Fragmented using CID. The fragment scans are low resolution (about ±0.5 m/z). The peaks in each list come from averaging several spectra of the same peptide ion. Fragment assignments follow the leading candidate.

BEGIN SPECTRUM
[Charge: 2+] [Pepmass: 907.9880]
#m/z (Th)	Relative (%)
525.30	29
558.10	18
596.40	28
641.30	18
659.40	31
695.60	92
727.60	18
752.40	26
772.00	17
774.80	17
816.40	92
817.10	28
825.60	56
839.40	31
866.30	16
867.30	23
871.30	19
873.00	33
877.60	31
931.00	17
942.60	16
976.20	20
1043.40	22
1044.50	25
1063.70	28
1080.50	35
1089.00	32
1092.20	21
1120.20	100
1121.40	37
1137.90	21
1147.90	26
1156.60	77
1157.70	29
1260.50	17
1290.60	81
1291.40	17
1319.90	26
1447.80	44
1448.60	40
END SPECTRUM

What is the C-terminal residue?
Phenylalanine (F).

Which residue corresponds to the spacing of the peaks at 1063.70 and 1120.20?
The step is 56.50; glycine (G) has residue mass 57.02 and matches it.

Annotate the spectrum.
659.40	y5
1063.70	y9
1120.20	y10 +G
1290.60	y12 +AV
525.30	b6
596.40	b7 +A
695.60	b8 +V
752.40	b9 +G
839.40	b10 +S
1043.40	b12 +GF
1156.60	b13 +I
1319.90	b14 +Y
1447.80	b15 +Q
641.30	y5-H2O
1157.70	b13 13C
1291.40	y12 13C

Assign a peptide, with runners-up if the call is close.
AIGLAVAVGSGFIYQTTF
Confidence: 0.99

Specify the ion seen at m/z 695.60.
The peak at m/z 695.60 comes from b8, that is, the first 8 residues (AIGLAVAV), charge 1+.